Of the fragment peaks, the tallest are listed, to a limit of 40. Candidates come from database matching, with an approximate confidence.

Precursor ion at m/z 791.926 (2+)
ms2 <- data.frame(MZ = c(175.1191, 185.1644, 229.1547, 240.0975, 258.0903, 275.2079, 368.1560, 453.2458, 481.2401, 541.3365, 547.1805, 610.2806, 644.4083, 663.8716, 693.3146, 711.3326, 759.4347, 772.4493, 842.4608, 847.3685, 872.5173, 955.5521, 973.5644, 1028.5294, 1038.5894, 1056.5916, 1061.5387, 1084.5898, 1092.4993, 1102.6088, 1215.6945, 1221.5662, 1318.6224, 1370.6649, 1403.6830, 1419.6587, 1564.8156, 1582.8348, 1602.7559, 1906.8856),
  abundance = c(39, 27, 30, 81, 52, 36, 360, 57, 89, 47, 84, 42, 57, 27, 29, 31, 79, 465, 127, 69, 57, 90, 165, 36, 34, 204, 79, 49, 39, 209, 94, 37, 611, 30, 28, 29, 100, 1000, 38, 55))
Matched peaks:
ion	m/z
b2	240.0975
y2	275.2079
b3	368.1560
a4	453.2458
b4	481.2401
b5	610.2806
y5	644.4083
y11-17^2	663.8716
b6-18	693.3146
b6	711.3326
y6	759.4347
y7	872.5173
y8-18	955.5521
y8	973.5644
y9-18	1084.5898
y9	1102.6088
y10	1215.6945
prec	1582.8348
Likeliest peptide: (pyro)-QQQIETLDQQLKK, 99%
Molecular formula: C68H115N19O24; Monoisotopic mass: 1581.8362 Da; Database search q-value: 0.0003; From protein: Sorting nexin-2 (NEMVEDRAFT_v1g134716, A7SW17); Precursor neutral mass: 1581.837 Da

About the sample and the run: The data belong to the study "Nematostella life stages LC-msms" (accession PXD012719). Species: Nematostella vectensis. Digestion was done with trypsin. Analysis was carried out on Q Exactive. Processing: isotope clusters collapsed and converted to charge 1; other peaks left as measured.